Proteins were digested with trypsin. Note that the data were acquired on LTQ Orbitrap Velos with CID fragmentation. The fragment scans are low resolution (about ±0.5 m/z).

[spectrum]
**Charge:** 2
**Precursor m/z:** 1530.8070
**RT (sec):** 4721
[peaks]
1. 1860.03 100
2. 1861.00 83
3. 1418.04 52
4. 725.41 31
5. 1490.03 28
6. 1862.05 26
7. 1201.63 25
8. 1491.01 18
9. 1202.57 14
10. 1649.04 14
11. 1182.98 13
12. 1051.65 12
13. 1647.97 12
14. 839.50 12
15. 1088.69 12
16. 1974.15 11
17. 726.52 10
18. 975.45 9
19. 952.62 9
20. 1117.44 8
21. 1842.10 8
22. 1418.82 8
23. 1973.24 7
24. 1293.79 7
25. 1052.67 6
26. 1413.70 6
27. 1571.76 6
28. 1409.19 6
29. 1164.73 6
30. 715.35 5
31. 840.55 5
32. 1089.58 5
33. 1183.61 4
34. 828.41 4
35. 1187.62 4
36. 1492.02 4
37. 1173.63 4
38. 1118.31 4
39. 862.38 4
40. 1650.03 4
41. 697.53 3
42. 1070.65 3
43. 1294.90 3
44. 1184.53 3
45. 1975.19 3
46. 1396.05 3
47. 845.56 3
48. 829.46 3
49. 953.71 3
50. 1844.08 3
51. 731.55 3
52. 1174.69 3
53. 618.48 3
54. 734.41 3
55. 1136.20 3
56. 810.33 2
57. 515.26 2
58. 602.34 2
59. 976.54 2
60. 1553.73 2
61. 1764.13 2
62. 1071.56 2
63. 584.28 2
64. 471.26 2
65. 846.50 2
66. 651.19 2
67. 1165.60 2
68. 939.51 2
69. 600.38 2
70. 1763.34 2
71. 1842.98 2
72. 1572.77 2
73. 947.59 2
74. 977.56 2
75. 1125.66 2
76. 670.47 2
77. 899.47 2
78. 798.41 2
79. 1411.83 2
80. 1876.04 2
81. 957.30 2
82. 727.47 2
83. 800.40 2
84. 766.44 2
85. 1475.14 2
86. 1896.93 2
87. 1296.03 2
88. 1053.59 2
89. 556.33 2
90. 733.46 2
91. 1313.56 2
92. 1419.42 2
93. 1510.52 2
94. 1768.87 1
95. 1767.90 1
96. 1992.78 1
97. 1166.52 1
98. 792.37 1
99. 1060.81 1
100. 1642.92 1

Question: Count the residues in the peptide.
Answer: Residues: 28.

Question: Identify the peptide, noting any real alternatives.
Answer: ILPEEDMPYLPDGTPVEIVLNPLGVPSR
Confidence: firm

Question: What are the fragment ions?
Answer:
ion	m/z
y5	515.26
y7 +PL	725.41
y8 +N	839.50
y9 +L	952.62
y10 +V	1051.65
y11 +I	1164.73
y12 +E	1293.79
y14 +PV	1490.03
y16 +GT	1647.97
y18 +PD	1860.03
y19 +L	1973.24
y21 2+ +PY	1117.44
y22 2+ +M	1182.98
y26 2+	1418.04
b7	828.41
b9 +PY	1088.69
b10 +L	1201.63
b12 +PD	1413.70
b14 +GT	1571.76
b16 +PV	1767.90
b17 +E	1896.93
y18-H2O	1842.10
b7-H2O	810.33
b9-H2O	1070.65
b10-H2O	1183.61
b14-H2O	1553.73
a10	1173.63
y7 13C	726.52
b7 13C	829.46
y8 13C	840.55
y9 13C	953.71
y10 13C	1052.67
b9-H2O 13C	1071.56
b9 13C	1089.58
y11 13C	1165.60
b10-H2O 13C	1184.53
b10 13C	1202.57
y12 13C	1294.90
y14 13C	1491.01
b14 13C	1572.77
y16 13C	1649.04
b16 13C	1768.87
y18 13C	1861.00